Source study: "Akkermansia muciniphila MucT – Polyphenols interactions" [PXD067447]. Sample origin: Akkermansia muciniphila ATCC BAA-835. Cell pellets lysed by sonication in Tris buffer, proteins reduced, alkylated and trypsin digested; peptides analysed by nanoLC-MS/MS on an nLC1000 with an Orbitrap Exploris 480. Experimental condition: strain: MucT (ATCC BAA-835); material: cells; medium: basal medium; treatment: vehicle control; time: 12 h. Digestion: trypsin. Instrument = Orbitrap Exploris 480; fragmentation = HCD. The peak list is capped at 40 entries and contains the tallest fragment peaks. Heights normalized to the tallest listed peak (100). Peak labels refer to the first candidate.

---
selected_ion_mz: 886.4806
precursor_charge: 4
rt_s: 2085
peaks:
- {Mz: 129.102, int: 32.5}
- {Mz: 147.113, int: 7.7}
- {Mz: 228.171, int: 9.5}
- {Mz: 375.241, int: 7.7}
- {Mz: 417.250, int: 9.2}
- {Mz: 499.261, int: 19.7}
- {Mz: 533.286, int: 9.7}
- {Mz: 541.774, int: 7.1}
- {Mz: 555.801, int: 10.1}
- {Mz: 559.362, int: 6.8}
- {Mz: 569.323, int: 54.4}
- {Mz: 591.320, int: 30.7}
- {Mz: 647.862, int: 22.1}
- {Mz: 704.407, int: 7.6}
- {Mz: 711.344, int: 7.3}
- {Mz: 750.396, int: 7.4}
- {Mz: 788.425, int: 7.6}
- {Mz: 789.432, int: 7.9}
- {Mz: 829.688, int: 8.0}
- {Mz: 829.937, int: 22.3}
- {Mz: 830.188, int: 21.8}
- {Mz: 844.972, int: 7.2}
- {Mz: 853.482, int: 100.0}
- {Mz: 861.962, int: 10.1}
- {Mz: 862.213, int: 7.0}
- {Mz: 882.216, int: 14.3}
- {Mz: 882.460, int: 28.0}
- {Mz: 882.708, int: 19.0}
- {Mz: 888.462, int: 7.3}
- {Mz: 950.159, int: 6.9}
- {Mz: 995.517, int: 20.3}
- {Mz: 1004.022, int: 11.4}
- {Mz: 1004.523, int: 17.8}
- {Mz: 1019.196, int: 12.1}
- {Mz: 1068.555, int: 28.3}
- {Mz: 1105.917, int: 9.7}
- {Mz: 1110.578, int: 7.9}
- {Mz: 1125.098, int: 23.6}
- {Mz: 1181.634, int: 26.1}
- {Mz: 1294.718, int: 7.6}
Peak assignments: y1 +K 147.113, y14 2+ 853.482, y14 3+ 569.323, y17 2+ +ADD 1004.022, y18 2+ +E 1068.555, y19 2+ +L 1125.098, y19 3+ 750.396, y26 3+ 995.517, y27 3+ +A 1019.196, y29 3+ +FI 1105.917, y29 4+ 829.688, b2 +VK 228.171, b3 +F 375.241, b5 +IA 559.362, b9 2+ 499.261, b10 2+ +L 555.801, b11 +A 1181.634, b11 2+ 591.320, b12 +L 1294.718, b12 2+ 647.862, b13 2+ +L 704.407, b16 2+ +EAD 861.962, y1-H2O 129.102, y14-NH3 2+ 844.972, p-NH3 4+ 882.216, y29 4+ iso1 829.937, y29 4+ iso2 830.188, p-NH3 4+ iso1 882.460, p-NH3 4+ iso2 882.708, y17 2+ iso1 1004.523
Interpretation: VKFIAHDADLALLEADDPRPFKGIRPFEFSK
Match confidence: highly likely
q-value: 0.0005
Source protein: 2-alkenal reductase (Amuc_0669, B2UPX1)
Position in protein: 117-147
Protein's organism: Akkermansia muciniphila
Precursor neutral mass: 3541.893 Da
Residues the ladder does not order: V1-K2, H6-D9, A15-D16, P18-S30